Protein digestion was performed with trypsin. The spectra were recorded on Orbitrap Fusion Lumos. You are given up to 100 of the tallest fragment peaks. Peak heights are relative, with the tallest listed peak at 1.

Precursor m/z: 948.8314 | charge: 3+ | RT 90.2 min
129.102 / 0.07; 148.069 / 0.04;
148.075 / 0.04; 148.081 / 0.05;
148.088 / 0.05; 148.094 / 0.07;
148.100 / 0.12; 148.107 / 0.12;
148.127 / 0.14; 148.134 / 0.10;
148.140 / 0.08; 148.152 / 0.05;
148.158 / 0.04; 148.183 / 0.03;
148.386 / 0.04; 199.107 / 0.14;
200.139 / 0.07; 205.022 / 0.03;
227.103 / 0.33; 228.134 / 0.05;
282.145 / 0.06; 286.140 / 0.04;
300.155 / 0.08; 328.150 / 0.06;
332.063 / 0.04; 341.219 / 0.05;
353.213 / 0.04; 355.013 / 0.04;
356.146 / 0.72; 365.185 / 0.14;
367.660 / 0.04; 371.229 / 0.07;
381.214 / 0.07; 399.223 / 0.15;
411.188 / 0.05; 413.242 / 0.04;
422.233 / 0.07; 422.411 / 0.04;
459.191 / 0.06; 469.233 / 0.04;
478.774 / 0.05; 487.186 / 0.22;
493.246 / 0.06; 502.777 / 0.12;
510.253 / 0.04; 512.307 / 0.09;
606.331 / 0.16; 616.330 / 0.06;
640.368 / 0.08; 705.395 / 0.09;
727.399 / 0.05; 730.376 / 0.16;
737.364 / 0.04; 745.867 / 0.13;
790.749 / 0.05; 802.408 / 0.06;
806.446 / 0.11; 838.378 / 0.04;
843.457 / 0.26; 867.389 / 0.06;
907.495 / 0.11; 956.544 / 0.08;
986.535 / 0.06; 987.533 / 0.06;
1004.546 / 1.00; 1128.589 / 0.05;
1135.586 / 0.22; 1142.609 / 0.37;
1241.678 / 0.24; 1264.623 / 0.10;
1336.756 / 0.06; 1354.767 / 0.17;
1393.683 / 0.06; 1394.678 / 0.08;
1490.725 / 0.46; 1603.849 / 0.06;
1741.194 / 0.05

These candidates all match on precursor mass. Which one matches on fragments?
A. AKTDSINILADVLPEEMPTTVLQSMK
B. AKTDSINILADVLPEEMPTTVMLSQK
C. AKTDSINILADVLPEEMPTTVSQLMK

Final answer: A, AKTDSINILADVLPEEMPTTVLQSMK.

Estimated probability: 99%
Interpreted peaks:
  129.102 y1-H2O
  199.107 PT internal
  200.139 b2
  227.103 PE internal
  228.134 IN internal
  286.140 ADV internal
  300.155 b6-NH3^2+
  341.219 INI internal
  356.146 PEE internal
  365.185 y3
  399.223 LADV internal
  413.242 ILAD internal
  422.233 b8^2+
  459.191 EMPT internal
  469.233 LPEE internal
  478.774 b9^2+
  487.186 PEEM internal
  493.246 y4
  502.777 y9^2+
  512.307 PTTVL internal
  606.331 y5
  616.330 b6
  640.368 PTTVLQ internal
  705.395 y6
  730.376 b7
  745.867 y13^2+
  802.408 y14^2+
  806.446 y7
  843.457 b8
  907.495 y8
  956.544 b9
  986.535 y9-H2O
  987.533 y9-H2O 13C
  1004.546 y9
  1135.586 y10
  1142.609 b11
  1241.678 b12
  1264.623 y11
  1336.756 b13-H2O
  1354.767 b13
  1393.683 y12
  1394.678 y12 13C
  1490.725 y13